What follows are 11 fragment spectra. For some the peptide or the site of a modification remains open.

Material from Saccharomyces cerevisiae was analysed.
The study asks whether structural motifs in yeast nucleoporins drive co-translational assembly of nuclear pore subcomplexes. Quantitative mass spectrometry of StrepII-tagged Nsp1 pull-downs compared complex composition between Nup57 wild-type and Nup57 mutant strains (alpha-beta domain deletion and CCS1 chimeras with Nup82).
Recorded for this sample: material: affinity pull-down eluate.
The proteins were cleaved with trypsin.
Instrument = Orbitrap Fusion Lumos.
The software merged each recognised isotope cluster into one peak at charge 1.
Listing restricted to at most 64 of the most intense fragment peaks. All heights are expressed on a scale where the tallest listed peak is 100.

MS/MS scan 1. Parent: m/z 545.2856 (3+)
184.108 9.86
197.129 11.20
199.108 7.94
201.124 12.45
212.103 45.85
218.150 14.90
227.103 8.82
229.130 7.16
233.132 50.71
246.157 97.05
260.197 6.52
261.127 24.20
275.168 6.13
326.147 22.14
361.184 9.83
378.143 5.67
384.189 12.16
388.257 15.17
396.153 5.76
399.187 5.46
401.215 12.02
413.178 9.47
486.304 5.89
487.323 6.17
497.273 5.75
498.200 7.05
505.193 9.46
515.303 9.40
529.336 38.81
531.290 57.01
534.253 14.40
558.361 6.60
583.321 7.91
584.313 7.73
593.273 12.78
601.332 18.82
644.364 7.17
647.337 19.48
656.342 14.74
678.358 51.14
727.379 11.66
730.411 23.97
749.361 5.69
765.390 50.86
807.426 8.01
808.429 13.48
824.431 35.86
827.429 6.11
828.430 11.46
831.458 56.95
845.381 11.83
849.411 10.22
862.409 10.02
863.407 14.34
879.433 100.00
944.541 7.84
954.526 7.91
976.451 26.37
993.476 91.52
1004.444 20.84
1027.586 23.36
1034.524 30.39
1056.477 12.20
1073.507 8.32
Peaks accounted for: 529.336 = y5, 601.332 = b6, 218.150 = y2, 593.273 = b11-NH3++, 201.124 = y2-NH3, 384.189 = b4-NH3, 401.215 = b4, 807.426 = y7, 583.321 = b6-H2O, 644.364 = y6, 827.429 = b8, 497.273 = b5-NH3
Best candidate: KGTNISPEYDPTLAK
Confidence: probable
Calculated mass: 1632.8359 Da
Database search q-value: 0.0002
Order not shown by the fragments: K1-N4, I5-S6, P7-E8, P11-L13, A14-K15

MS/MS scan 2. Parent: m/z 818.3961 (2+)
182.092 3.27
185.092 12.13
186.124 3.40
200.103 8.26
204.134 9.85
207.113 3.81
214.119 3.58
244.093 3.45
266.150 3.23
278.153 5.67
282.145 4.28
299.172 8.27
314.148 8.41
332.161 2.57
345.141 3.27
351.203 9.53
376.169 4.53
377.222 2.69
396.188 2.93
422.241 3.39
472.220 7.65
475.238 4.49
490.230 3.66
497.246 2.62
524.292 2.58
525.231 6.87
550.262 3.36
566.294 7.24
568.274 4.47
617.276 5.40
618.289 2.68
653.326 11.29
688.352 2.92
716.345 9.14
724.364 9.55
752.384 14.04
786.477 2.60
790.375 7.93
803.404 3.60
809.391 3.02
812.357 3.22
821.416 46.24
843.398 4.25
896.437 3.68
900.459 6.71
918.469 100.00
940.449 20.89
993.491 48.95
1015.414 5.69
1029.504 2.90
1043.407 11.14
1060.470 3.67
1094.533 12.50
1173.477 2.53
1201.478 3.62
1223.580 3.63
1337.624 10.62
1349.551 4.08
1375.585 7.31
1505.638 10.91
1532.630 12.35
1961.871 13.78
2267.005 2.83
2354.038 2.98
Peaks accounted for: 993.491 = y9, 752.384 = y6, 1094.533 = y10, 1337.624 = y12, 299.172 = b3, 200.103 = b2, 525.231 = b5-NH3, 278.153 = y2, 617.276 = PGSPMF internal, 376.169 = PMF internal, 475.238 = PMFV internal, 282.145 = b3-NH3, 896.437 = y8, 1223.580 = y11, 345.141 = NET internal, 182.092 = b2-H2O, 809.391 = parent-H2O++, 396.188 = b4-NH3, 377.222 = y3, 497.246 = y9++, 524.292 = y4
Best candidate: QAVNETPGSPMFVMK
Confidence: confident
Calculated mass: 1634.7796 Da
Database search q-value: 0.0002
Order not shown by the fragments: Q1-A2, G8-S9, P10-M11, M14-K15

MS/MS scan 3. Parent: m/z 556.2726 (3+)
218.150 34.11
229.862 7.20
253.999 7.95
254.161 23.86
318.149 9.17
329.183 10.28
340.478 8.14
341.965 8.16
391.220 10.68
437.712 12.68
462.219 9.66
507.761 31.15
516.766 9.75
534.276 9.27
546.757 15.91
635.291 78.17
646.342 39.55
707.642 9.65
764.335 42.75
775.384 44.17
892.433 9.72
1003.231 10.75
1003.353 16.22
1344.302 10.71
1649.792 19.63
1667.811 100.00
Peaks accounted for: 635.291 = b5, 775.384 = y7, 764.335 = b6, 646.342 = y6, 218.150 = y2, 507.761 = y9-H2O++, 254.161 = b2, 546.757 = b9++, 437.712 = b7-H2O++, 391.220 = b3, 329.183 = y3-H2O, 516.766 = y9++, 892.433 = b7, 462.219 = y4, 318.149 = b5++
Best candidate: RPHEDEKEAIDEAK
Confidence: confident
Calculated mass: 1665.7958 Da
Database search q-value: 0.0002
Order not shown by the fragments: R1-P2, E4-D5, D11-E12, A13-K14

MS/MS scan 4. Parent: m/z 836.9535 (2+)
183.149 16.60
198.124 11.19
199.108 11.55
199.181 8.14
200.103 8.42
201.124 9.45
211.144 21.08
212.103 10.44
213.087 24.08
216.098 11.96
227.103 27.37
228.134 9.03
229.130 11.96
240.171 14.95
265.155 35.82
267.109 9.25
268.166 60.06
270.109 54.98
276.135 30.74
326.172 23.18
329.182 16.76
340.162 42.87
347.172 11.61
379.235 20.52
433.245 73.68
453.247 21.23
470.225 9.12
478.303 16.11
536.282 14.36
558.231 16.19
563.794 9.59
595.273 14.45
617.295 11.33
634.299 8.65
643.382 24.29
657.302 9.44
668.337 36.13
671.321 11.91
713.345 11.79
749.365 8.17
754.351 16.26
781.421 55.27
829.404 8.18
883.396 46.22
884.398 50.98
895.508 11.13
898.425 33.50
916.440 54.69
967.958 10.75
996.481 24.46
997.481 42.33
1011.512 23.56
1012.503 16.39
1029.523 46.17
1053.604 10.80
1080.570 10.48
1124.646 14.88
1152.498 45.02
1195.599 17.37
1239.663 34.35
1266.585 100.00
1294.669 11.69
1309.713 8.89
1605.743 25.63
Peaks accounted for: 1124.646 = y10, 1053.604 = y9, 201.124 = b2, 1309.713 = y12
Best candidate: LSYNAAMSLLYVLSK
Confidence: probable
Calculated mass: 1671.8906 Da
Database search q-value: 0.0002
Order not shown by the fragments: L1-S2, N4-A5, M7-K15

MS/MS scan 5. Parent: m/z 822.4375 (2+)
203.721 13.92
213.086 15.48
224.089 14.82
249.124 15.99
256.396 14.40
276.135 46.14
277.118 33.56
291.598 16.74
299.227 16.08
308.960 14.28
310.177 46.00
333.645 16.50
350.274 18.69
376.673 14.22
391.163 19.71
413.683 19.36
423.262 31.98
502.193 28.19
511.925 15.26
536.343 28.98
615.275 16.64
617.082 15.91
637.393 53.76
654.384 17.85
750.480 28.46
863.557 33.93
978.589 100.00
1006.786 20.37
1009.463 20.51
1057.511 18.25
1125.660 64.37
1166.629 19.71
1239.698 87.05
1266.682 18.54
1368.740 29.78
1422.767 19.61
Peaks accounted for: 978.589 = y8, 1239.698 = y10, 1125.660 = y9, 637.393 = y5, 276.135 = b3, 310.177 = y2, 863.557 = y7, 277.118 = FE internal, 423.262 = y3, 1368.740 = y11, 536.343 = y4, 750.480 = y6, 502.193 = b5-NH3, 391.163 = FEN internal, 249.124 = FE-CO internal
Best candidate: GAFENFDLLTLLYK
Confidence: confident
Calculated mass: 1642.8607 Da
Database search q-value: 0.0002
Order not shown by the fragments: G1-F3, Y13-K14

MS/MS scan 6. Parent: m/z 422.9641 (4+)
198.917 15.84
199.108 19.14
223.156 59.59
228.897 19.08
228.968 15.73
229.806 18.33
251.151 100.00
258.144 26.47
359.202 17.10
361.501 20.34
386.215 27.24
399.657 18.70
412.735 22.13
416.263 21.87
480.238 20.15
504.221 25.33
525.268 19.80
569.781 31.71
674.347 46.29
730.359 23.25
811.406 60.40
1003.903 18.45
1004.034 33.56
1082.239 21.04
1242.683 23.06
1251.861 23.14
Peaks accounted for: 251.151 = b2, 811.406 = y6, 223.156 = a2, 674.347 = y5, 569.781 = y9-NH3++, 416.263 = y3, 480.238 = y12+++
Best candidate: HIPEGTDKHEEQIR
Confidence: probable
Calculated mass: 1687.8278 Da
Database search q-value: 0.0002
Order not shown by the fragments: H1-I2, P3-K8, Q12-R14

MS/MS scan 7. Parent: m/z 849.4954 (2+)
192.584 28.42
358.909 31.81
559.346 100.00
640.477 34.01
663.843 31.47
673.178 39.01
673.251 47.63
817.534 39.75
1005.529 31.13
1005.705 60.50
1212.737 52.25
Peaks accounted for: 559.346 = y5, 1212.737 = y10
Best candidate: SAIDVIQWLIPTITK
Confidence: possible

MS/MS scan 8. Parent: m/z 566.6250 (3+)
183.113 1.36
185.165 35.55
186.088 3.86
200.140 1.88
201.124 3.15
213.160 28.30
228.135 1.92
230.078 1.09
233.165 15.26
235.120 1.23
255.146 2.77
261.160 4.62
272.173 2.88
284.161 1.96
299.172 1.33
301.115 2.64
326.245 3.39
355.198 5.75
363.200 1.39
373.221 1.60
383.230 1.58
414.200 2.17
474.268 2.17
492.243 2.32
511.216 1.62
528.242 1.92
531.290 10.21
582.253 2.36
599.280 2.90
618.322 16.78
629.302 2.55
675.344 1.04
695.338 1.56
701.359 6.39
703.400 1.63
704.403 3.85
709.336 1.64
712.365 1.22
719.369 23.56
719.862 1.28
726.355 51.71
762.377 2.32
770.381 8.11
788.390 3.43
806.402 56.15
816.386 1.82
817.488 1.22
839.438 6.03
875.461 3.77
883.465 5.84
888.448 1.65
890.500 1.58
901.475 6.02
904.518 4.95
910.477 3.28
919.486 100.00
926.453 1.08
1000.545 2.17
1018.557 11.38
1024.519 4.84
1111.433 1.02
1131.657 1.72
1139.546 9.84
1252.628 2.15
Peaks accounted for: 726.355 = y6, 233.165 = a2, 1139.546 = y10, 770.381 = b7-H2O, 839.438 = y7, 1024.519 = y9, 261.160 = b2, 788.390 = b7, 910.477 = y8, 301.115 = DNA internal, 629.302 = y5, 492.243 = y4, 762.377 = b14++, 414.200 = ANID internal, 1252.628 = y11, 363.200 = y3, 299.172 = IAN internal
Best candidate: FIANIDNAIPHESTR
Confidence: confident
Calculated mass: 1696.8533 Da
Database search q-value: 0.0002
Order not shown by the fragments: F1-I2, A3-N4, S13-T14

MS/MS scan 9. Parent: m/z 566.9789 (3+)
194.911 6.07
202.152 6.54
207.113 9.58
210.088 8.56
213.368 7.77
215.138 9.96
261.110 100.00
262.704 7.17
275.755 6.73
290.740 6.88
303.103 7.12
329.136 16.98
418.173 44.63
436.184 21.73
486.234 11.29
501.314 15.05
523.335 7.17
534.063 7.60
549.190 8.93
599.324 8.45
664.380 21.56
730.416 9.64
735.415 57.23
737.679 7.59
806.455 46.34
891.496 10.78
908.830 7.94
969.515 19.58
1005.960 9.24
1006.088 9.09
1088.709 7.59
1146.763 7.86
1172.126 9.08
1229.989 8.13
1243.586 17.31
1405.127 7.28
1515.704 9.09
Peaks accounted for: 735.415 = y6, 806.455 = y7, 664.380 = y5, 969.515 = y8, 501.314 = y4, 486.234 = b5-H2O, 730.416 = b7, 599.324 = b6-H2O
Best candidate: EGFVALLYAAYNLVR
Confidence: probable
Calculated mass: 1697.9141 Da
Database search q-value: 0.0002
Order not shown by the fragments: E1-L7, N12-R15

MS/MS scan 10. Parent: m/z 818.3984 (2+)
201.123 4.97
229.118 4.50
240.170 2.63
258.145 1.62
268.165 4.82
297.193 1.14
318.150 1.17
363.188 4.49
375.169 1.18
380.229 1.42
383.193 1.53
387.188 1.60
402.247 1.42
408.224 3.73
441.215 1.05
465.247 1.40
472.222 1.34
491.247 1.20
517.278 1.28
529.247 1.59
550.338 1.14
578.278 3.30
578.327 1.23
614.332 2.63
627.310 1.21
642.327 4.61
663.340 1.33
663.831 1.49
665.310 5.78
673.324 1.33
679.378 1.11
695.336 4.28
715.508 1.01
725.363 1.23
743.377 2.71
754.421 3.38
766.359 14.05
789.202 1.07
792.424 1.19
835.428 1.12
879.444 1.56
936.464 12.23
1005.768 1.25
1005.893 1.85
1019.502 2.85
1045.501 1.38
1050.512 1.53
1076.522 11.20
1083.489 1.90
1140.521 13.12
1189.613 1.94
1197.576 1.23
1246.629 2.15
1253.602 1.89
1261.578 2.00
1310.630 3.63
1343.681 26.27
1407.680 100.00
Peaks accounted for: 1407.680 = y14, 1343.681 = y14-CH4SO, 766.359 = y7, 1140.521 = y11, 936.464 = y9, 1076.522 = y11-CH4SO, 665.310 = y6, 201.123 = a2, 268.165 = PGL internal, 229.118 = b2, 363.188 = y3, 695.336 = y14-H2O++, 1310.630 = y13, 578.278 = y5, 1019.502 = y10-CH4SO, 1246.629 = y13-CH4SO, 1189.613 = y12-CH4SO, 1253.602 = y12, 258.145 = y2-H2O, 529.247 = PGLGM(+15.99)G internal, 879.444 = y8, 383.193 = b4, 472.222 = PGLGM(+15.99) internal, 627.310 = y12++, 491.247 = y4, 375.169 = GLGM(+15.99) internal, 318.150 = LGM(+15.99) internal
Best candidate: VEPGLGM(+15.99)GITSSQSEK
Confidence: confident
Calculated mass: 1634.7822 Da
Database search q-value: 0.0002
Order not shown by the fragments: V1-E2, G6-M7, S14-K16

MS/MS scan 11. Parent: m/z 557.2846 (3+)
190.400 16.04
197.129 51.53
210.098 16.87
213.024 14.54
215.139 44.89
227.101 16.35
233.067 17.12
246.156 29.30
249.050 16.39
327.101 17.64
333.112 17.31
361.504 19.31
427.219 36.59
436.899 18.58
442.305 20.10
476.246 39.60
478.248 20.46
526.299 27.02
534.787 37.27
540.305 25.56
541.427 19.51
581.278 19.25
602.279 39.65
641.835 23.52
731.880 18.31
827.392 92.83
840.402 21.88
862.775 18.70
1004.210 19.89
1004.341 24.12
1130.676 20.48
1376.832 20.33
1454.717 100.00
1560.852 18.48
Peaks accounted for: 1454.717 = y13, 827.392 = y7, 602.279 = b6, 534.787 = y9++, 526.299 = y4, 641.835 = y11++, 478.248 = y8++
Best candidate: SKGDVDIKGEDLHEK
Confidence: probable
Calculated mass: 1668.8319 Da
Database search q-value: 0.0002
Order not shown by the fragments: S1-K2, G3-D4, V5-D6, G9-D11, L12-K15